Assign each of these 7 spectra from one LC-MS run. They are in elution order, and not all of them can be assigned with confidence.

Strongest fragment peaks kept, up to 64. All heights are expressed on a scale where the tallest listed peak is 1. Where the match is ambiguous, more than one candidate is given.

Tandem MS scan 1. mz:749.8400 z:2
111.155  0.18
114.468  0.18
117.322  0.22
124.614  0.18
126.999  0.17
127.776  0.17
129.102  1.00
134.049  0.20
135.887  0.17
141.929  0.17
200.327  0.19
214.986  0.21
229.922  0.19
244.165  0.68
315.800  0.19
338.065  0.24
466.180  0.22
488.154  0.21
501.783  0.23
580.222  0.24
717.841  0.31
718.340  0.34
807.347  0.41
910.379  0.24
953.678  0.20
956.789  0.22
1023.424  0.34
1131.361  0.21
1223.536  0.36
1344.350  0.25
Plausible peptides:
1) KM[+15.9949]TVTDQVNC[+119.0041]PK [tentative, 40%]
Ions assigned:
111.155  0.18 = n/a
114.468  0.18 = n/a
117.322  0.22 = n/a
124.614  0.18 = n/a
126.999  0.17 = n/a
127.776  0.17 = n/a
129.102  1.00 = y(1)-H2O
134.049  0.20 = n/a
135.887  0.17 = n/a
141.929  0.17 = n/a
200.327  0.19 = n/a
214.986  0.21 = n/a
229.922  0.19 = n/a
244.165  0.68 = y(2)
315.800  0.19 = n/a
338.065  0.24 = n/a
466.180  0.22 = y(3)
488.154  0.21 = n/a
501.783  0.23 = n/a
580.222  0.24 = y(4)
717.841  0.31 = precursor-CH4SO++
718.340  0.34 = precursor-CH4SO++ isotope
807.347  0.41 = y(6)
910.379  0.24 = n/a
953.678  0.20 = n/a
956.789  0.22 = n/a
1023.424  0.34 = y(8)
1131.361  0.21 = n/a
1223.536  0.36 = y(10)
1344.350  0.25 = n/a

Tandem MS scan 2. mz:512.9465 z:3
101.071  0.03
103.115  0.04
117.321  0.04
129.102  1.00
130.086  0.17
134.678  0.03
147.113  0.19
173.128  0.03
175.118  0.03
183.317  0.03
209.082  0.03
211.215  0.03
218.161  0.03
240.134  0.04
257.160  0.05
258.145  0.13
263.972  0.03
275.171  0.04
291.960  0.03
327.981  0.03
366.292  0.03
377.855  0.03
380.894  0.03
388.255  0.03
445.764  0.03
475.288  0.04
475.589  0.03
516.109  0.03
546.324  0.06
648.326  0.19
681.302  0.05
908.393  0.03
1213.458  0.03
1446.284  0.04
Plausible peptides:
1) LNTNVDLYQSLQK at M+1 [good, 90%]
Modifications: none
Chemical formula: C67H110N18O23
Calculated mass: 1534.7991 Da
Bond coverage: 4 of 12
Ions assigned:
101.071  0.03 = imm. Q
103.115  0.04 = n/a
117.321  0.04 = n/a
129.102  1.00 = y(1)-H2O
130.086  0.17 = y(1)-NH3
134.678  0.03 = n/a
147.113  0.19 = y(1)
173.128  0.03 = n/a
175.118  0.03 = n/a
183.317  0.03 = n/a
209.082  0.03 = n/a
211.215  0.03 = n/a
218.161  0.03 = n/a
240.134  0.04 = n/a
257.160  0.05 = y(2)-H2O
258.145  0.13 = y(2)-NH3
263.972  0.03 = n/a
275.171  0.04 = y(2)
291.960  0.03 = n/a
327.981  0.03 = n/a
366.292  0.03 = n/a
377.855  0.03 = n/a
380.894  0.03 = n/a
388.255  0.03 = y(3)
445.764  0.03 = n/a
475.288  0.04 = y(4)
475.589  0.03 = n/a
516.109  0.03 = n/a
546.324  0.06 = n/a
648.326  0.19 = n/a
681.302  0.05 = n/a
908.393  0.03 = n/a
1213.458  0.03 = n/a
1446.284  0.04 = n/a

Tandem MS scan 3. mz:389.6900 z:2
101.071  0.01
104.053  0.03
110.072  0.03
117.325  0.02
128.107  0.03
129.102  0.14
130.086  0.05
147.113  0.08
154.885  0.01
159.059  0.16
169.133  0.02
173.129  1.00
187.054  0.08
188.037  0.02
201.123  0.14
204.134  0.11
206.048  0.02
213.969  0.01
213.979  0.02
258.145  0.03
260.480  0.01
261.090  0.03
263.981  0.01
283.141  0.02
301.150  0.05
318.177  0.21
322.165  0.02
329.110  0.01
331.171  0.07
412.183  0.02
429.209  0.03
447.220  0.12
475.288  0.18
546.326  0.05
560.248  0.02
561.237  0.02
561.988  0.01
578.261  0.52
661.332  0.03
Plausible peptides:
1) SLMENGK [firm, 99%]
Modifications: none
Chemical formula: C31H55N9O12S
Calculated mass: 777.3691 Da
Bond coverage: 5 of 6
Ions assigned:
101.071  0.01 = n/a
104.053  0.03 = imm. M
110.072  0.03 = n/a
117.325  0.02 = n/a
128.107  0.03 = n/a
129.102  0.14 = y(1)-H2O
130.086  0.05 = y(1)-NH3
147.113  0.08 = y(1)
154.885  0.01 = n/a
159.059  0.16 = n/a
169.133  0.02 = n/a
173.129  1.00 = a(2)
187.054  0.08 = n/a
188.037  0.02 = n/a
201.123  0.14 = b(2)
204.134  0.11 = y(2)
206.048  0.02 = n/a
213.969  0.01 = n/a
213.979  0.02 = n/a
258.145  0.03 = n/a
260.480  0.01 = n/a
261.090  0.03 = internal ME
263.981  0.01 = n/a
283.141  0.02 = n/a
301.150  0.05 = y(3)-NH3
318.177  0.21 = y(3)
322.165  0.02 = n/a
329.110  0.01 = n/a
331.171  0.07 = n/a
412.183  0.02 = n/a
429.209  0.03 = y(4)-H2O
447.220  0.12 = y(4)
475.288  0.18 = n/a
546.326  0.05 = n/a
560.248  0.02 = y(5)-H2O
561.237  0.02 = y(5)-NH3
561.988  0.01 = n/a
578.261  0.52 = y(5)
661.332  0.03 = n/a

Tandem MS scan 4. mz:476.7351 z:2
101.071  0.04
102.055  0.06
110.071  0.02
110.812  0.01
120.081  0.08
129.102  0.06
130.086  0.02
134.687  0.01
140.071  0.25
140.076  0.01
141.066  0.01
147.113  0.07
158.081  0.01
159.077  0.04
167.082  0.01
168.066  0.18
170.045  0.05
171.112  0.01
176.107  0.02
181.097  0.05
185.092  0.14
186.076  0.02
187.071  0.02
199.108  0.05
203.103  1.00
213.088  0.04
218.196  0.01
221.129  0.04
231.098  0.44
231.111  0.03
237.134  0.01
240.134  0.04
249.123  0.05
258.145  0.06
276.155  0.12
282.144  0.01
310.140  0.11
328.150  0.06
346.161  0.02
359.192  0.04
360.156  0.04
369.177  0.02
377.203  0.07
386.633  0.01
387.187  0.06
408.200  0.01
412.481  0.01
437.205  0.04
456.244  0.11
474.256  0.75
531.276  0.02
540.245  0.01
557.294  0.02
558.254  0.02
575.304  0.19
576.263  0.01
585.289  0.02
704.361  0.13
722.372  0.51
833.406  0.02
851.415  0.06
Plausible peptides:
1) TEFTPTEK [firm, 99%]
Modifications: none
Chemical formula: C42H65N9O16
Calculated mass: 951.4549 Da
Bond coverage: 7 of 7
Ions assigned:
101.071  0.04 = n/a
102.055  0.06 = imm. E
110.071  0.02 = n/a
110.812  0.01 = n/a
120.081  0.08 = imm. F
129.102  0.06 = y(1)-H2O
130.086  0.02 = y(1)-NH3
134.687  0.01 = n/a
140.071  0.25 = n/a
140.076  0.01 = n/a
141.066  0.01 = n/a
147.113  0.07 = y(1)
158.081  0.01 = n/a
159.077  0.04 = n/a
167.082  0.01 = n/a
168.066  0.18 = n/a
170.045  0.05 = n/a
171.112  0.01 = internal TP-CO
176.107  0.02 = n/a
181.097  0.05 = internal TP-H2O
185.092  0.14 = n/a
186.076  0.02 = n/a
187.071  0.02 = n/a
199.108  0.05 = internal TP
203.103  1.00 = a(2)
213.088  0.04 = b(2)-H2O
218.196  0.01 = n/a
221.129  0.04 = internal FT-CO
231.098  0.44 = b(2)
231.111  0.03 = internal FT-H2O
237.134  0.01 = n/a
240.134  0.04 = n/a
249.123  0.05 = internal FT
258.145  0.06 = y(2)-H2O
276.155  0.12 = y(2)
282.144  0.01 = n/a
310.140  0.11 = internal PTE-H2O
328.150  0.06 = internal PTE
346.161  0.02 = n/a
359.192  0.04 = y(3)-H2O
360.156  0.04 = b(3)-H2O
369.177  0.02 = n/a
377.203  0.07 = y(3)
386.633  0.01 = n/a
387.187  0.06 = n/a
408.200  0.01 = n/a
412.481  0.01 = n/a
437.205  0.04 = n/a
456.244  0.11 = y(4)-H2O
474.256  0.75 = y(4)
531.276  0.02 = n/a
540.245  0.01 = n/a
557.294  0.02 = y(5)-H2O
558.254  0.02 = b(5)-H2O
575.304  0.19 = y(5)
576.263  0.01 = b(5)
585.289  0.02 = n/a
704.361  0.13 = y(6)-H2O
722.372  0.51 = y(6)
833.406  0.02 = y(7)-H2O
851.415  0.06 = y(7)

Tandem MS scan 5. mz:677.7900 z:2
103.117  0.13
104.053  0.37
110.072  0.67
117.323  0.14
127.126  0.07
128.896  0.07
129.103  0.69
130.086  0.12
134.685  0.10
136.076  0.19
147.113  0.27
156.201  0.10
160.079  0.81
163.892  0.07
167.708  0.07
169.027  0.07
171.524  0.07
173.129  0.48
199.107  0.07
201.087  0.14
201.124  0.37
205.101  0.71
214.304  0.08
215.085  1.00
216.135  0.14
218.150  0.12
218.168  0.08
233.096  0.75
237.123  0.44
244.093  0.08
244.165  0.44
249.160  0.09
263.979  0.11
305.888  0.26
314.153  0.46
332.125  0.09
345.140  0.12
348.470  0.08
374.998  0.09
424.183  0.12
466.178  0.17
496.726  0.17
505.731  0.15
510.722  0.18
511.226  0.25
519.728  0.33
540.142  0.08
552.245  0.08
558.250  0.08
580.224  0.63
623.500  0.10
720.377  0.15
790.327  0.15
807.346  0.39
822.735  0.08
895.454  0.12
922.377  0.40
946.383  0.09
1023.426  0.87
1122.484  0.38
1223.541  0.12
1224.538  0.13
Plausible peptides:
1) MTVTDQVNC[+119.0041]PK [tentative, 40%]
Ions assigned:
103.117  0.13 = n/a
104.053  0.37 = imm. M
110.072  0.67 = n/a
117.323  0.14 = n/a
127.126  0.07 = n/a
128.896  0.07 = n/a
129.103  0.69 = y(1)-H2O
130.086  0.12 = y(1)-NH3
134.685  0.10 = n/a
136.076  0.19 = n/a
147.113  0.27 = y(1)
156.201  0.10 = n/a
160.079  0.81 = n/a
163.892  0.07 = n/a
167.708  0.07 = n/a
169.027  0.07 = n/a
171.524  0.07 = n/a
173.129  0.48 = internal TV-CO
199.107  0.07 = n/a
201.087  0.14 = n/a
201.124  0.37 = internal TV
205.101  0.71 = a(2)
214.304  0.08 = n/a
215.085  1.00 = b(2)-H2O
216.135  0.14 = n/a
218.150  0.12 = n/a
218.168  0.08 = n/a
233.096  0.75 = b(2)
237.123  0.44 = n/a
244.093  0.08 = internal DQ
244.165  0.44 = y(2)
249.160  0.09 = n/a
263.979  0.11 = n/a
305.888  0.26 = n/a
314.153  0.46 = b(3)-H2O
332.125  0.09 = n/a
345.140  0.12 = internal TDQ
348.470  0.08 = n/a
374.998  0.09 = n/a
424.183  0.12 = n/a
466.178  0.17 = y(3)
496.726  0.17 = n/a
505.731  0.15 = n/a
510.722  0.18 = n/a
511.226  0.25 = n/a
519.728  0.33 = n/a
540.142  0.08 = n/a
552.245  0.08 = n/a
558.250  0.08 = n/a
580.224  0.63 = y(4)
623.500  0.10 = n/a
720.377  0.15 = n/a
790.327  0.15 = y(6)-NH3
807.346  0.39 = y(6)
822.735  0.08 = n/a
895.454  0.12 = n/a
922.377  0.40 = y(7)
946.383  0.09 = n/a
1023.426  0.87 = y(8)
1122.484  0.38 = y(9)
1223.541  0.12 = y(10)
1224.538  0.13 = y(10) isotope

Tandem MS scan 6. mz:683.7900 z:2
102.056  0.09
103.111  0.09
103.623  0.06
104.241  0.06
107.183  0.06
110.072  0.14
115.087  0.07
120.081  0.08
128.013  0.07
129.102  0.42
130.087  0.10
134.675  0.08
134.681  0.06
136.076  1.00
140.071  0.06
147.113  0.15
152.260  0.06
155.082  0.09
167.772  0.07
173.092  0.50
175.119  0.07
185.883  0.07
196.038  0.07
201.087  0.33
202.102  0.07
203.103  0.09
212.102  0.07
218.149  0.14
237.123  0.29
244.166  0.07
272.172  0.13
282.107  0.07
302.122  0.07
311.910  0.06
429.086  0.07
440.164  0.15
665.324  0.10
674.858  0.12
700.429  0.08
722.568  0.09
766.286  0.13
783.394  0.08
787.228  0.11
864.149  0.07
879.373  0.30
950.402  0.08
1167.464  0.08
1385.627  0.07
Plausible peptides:
1) AEDTALYYC[+119.0041]AK [tentative, 40%]
Ions assigned:
102.056  0.09 = imm. E
103.111  0.09 = n/a
103.623  0.06 = n/a
104.241  0.06 = n/a
107.183  0.06 = n/a
110.072  0.14 = n/a
115.087  0.07 = n/a
120.081  0.08 = n/a
128.013  0.07 = n/a
129.102  0.42 = y(1)-H2O
130.087  0.10 = y(1)-NH3
134.675  0.08 = n/a
134.681  0.06 = n/a
136.076  1.00 = imm. Y
140.071  0.06 = n/a
147.113  0.15 = y(1)
152.260  0.06 = n/a
155.082  0.09 = n/a
167.772  0.07 = n/a
173.092  0.50 = a(2)
175.119  0.07 = n/a
185.883  0.07 = n/a
196.038  0.07 = n/a
201.087  0.33 = b(2)
202.102  0.07 = n/a
203.103  0.09 = n/a
212.102  0.07 = n/a
218.149  0.14 = y(2)
237.123  0.29 = n/a
244.166  0.07 = n/a
272.172  0.13 = n/a
282.107  0.07 = n/a
302.122  0.07 = n/a
311.910  0.06 = n/a
429.086  0.07 = n/a
440.164  0.15 = y(3)
665.324  0.10 = n/a
674.858  0.12 = n/a
700.429  0.08 = n/a
722.568  0.09 = n/a
766.286  0.13 = y(5)
783.394  0.08 = n/a
787.228  0.11 = n/a
864.149  0.07 = n/a
879.373  0.30 = y(6)
950.402  0.08 = y(7)
1167.464  0.08 = n/a
1385.627  0.07 = n/a

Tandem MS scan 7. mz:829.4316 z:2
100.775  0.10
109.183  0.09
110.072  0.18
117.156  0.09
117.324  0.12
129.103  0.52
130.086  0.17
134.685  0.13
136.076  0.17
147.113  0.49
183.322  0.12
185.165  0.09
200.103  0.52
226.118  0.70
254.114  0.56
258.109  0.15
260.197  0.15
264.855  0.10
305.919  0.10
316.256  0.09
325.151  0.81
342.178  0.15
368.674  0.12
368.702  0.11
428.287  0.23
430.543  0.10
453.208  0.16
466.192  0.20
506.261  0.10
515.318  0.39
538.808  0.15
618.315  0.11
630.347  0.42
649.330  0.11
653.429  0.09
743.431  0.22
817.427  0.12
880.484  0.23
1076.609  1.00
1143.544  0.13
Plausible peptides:
1) N[-17.0265]GVAQEPVHLDSPAIK [fair, 70%]
Ions assigned:
100.775  0.10 = n/a
109.183  0.09 = n/a
110.072  0.18 = imm. H
117.156  0.09 = n/a
117.324  0.12 = n/a
129.103  0.52 = y(1)-H2O
130.086  0.17 = y(1)-NH3
134.685  0.13 = n/a
136.076  0.17 = n/a
147.113  0.49 = y(1)
183.322  0.12 = n/a
185.165  0.09 = n/a
200.103  0.52 = internal AQ
226.118  0.70 = a(3)
254.114  0.56 = b(3)
258.109  0.15 = internal QE
260.197  0.15 = y(2)
264.855  0.10 = n/a
305.919  0.10 = n/a
316.256  0.09 = n/a
325.151  0.81 = b(4)
342.178  0.15 = n/a
368.674  0.12 = n/a
368.702  0.11 = n/a
428.287  0.23 = y(4)
430.543  0.10 = n/a
453.208  0.16 = b(5)
466.192  0.20 = n/a
506.261  0.10 = n/a
515.318  0.39 = y(5)
538.808  0.15 = y(10)++
618.315  0.11 = n/a
630.347  0.42 = y(6)
649.330  0.11 = internal PVHLDS
653.429  0.09 = n/a
743.431  0.22 = y(7)
817.427  0.12 = n/a
880.484  0.23 = y(8)
1076.609  1.00 = y(10)
1143.544  0.13 = b(11)

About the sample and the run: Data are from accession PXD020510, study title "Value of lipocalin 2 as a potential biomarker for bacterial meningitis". The biological source of the sample is Homo sapiens. The sample: material: cerebrospinal fluid. Digestion of the proteins employed trypsin. The instrument used was Q Exactive HF.